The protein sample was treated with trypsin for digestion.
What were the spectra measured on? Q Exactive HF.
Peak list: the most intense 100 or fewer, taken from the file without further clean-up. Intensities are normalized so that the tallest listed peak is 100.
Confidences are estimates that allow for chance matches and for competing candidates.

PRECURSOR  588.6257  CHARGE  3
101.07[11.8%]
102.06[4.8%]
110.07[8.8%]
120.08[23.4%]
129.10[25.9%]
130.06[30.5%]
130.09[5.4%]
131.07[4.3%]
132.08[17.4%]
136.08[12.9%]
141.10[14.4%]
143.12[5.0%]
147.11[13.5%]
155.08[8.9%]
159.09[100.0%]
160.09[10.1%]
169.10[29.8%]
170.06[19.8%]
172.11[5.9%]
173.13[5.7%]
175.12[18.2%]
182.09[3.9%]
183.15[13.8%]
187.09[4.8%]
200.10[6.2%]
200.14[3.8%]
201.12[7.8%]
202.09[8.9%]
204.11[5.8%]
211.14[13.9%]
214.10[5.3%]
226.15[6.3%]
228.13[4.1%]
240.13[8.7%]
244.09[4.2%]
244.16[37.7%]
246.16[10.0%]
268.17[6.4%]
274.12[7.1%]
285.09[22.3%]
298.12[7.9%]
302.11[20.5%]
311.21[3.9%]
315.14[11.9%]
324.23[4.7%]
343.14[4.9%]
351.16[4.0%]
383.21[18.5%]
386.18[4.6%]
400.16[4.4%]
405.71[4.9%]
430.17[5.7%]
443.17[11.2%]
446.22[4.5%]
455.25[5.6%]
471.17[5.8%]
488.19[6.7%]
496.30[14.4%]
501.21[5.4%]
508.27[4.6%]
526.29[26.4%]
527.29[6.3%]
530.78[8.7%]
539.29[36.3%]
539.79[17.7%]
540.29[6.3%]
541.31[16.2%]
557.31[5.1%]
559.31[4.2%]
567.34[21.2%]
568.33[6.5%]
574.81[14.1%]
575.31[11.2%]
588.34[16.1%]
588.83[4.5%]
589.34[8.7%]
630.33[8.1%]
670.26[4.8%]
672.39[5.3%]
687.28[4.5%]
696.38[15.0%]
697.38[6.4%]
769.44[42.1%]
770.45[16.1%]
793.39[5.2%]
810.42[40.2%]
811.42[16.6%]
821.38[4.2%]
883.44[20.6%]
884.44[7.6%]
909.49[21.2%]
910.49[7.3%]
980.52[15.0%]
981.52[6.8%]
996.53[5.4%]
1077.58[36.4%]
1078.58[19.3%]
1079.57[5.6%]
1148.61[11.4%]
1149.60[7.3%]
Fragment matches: 159.09 imm. W, 810.42 y7, 1077.58 y10, 539.29 y10^2, 169.10 int AP, 567.34 y5, 909.49 y8, 302.11 b2, 1078.58 y10 M+1, 383.21 y3, 175.12 y1, 539.79 y10^2 M+1, 811.42 y7 M+1, 696.38 y6, 980.52 y9, 141.10 int AP-CO, 496.30 y4, 574.81 y11^2, 315.14 int WQ, 101.07 imm. Q, 1148.61 y11, 575.31 y11^2 M+1, 160.09 imm. W M+1, 246.16 y2, 110.07 imm. H, 240.13 int APA, 530.78 y10-NH3^2, 630.33 y12-NH3^2, 910.49 y8 M+1, 274.12 a2, 488.19 b3, 268.17 int PAV, 697.38 y6 M+1, 540.29 y10^2 M+2, 200.10 int QA, 172.11 int QA-CO, 430.17 int DWQ, 455.25 y8^2, 1079.57 y10 M+2, 501.21 int DWQA, 793.39 y7-NH3, 405.71 y7^2, 102.06 imm. E, 670.26 b5-NH3, 386.18 int WQA, 687.28 b5, 244.09 int NE
Putative peptide: WDWQAPAVNEALHAR
Match confidence: 0.99
Modifications: none | Formula: C80H114N24O22 | Precursor mass error: +0.7 ppm | Intensity explained: 54% | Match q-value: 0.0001 | Measured neutral mass: 1762.855 Da | Order taken from the database: W1-D2